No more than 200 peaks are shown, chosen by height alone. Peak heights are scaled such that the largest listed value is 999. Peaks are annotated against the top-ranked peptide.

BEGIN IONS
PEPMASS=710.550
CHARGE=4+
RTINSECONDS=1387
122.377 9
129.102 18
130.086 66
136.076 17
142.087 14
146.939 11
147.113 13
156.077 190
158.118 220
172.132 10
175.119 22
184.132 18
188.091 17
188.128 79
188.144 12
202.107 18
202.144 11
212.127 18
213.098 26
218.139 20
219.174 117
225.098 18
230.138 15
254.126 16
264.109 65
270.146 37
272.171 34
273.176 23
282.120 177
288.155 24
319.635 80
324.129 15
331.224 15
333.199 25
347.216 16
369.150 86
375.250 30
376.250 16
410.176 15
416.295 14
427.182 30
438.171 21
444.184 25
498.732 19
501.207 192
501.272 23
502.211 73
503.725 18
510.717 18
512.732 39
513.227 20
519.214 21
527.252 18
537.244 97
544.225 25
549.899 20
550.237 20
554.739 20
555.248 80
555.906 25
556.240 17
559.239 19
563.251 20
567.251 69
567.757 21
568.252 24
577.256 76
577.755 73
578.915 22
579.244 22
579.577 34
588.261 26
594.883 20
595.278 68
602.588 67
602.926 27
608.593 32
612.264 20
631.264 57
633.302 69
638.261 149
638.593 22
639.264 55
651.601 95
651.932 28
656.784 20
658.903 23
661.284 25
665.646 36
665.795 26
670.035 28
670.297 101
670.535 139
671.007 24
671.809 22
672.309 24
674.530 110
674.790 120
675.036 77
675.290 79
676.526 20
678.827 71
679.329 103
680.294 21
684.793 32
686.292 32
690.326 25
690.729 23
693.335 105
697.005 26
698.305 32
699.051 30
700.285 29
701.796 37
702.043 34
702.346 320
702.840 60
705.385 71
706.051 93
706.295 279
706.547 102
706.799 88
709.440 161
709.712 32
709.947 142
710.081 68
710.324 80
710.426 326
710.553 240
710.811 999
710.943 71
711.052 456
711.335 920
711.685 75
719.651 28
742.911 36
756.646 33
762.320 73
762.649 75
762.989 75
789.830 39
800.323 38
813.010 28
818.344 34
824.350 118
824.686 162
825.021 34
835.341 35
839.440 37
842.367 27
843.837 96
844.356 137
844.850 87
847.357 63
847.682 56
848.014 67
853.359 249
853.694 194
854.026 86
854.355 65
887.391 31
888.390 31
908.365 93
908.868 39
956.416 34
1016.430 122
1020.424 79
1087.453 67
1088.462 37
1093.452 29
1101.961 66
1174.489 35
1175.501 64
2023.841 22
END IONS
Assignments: 706.295 [prec-NH3⁴⁺], 853.359 [y9], 710.553 [prec⁴⁺], 501.207 [y6], 156.077 [y1], 282.120 [b3], 824.686 [y25³⁺ isotope], 638.261 [y7], 1016.430 [y10], 824.350 [y25³⁺], 706.547 [prec-NH3⁴⁺ isotope], 537.244 [b6-H2O], 843.837 [y18²⁺], 651.601 [y20³⁺], 706.051 [prec-H2O⁴⁺], 908.365 [y19²⁺], 706.799 [prec-NH3⁴⁺ 2nd isotope], 369.150 [b4], 319.635 [y7²⁺], 555.248 [b6], 577.256 [b11²⁺], 762.989 [y23³⁺ 2nd isotope], 762.649 [y23³⁺ isotope], 577.755 [b11²⁺ isotope], 502.211 [y6 isotope], 762.320 [y23³⁺], 1087.453 [y11], 264.109 [b3-H2O], 854.355 [y9 isotope], 847.357 [b26³⁺], 631.264 [y13²⁺], 639.264 [y7 isotope], 512.732 [b10²⁺], 789.830 [b16²⁺], 908.868 [y19²⁺ isotope], 800.323 [y17²⁺], 1088.462 [y11 isotope], 835.341 [y9-H2O], 1174.489 [y12], 825.021 [y25³⁺ 2nd isotope], 608.593 [b19³⁺], 887.391 [b9], 888.390 [b9 isotope], 427.182 [y9²⁺], 651.932 [y20³⁺ isotope], 213.098 [y2], 544.225 [y11²⁺], 444.184 [y5], 555.906 [b17³⁺], 438.171 [b5-H2O], 612.264 [b12-NH3²⁺], 503.725 [b10-H2O²⁺], 225.098 [HS internal], 136.076 [immonium Y], 556.240 [b17³⁺ isotope], 254.126 [a3], 410.176 [SQHG internal]
Top hit: SGHSSVFGQHESGSGHSSAYSQHGSGSGH
How sure: 99%
Modified residues: none
Molecular formula: C115H163N41O45
Monoisotopic mass: 2838.1727 Da
Matched intensity: 35%
Cleavages seen: 18 of 28
Measured neutral mass: 2838.171 Da
Residues whose order the peaks leave open: S1-H3, S5-V6, F7-Q9, G13-H16, S21-Q22, S25-G26

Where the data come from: Organism(s): Homo sapiens. Sample conditions: run type: fraction series; strain: HEK293; material: cells; dose: 250 µg peptide; fraction: 06. Note that fragmentation was by HCD.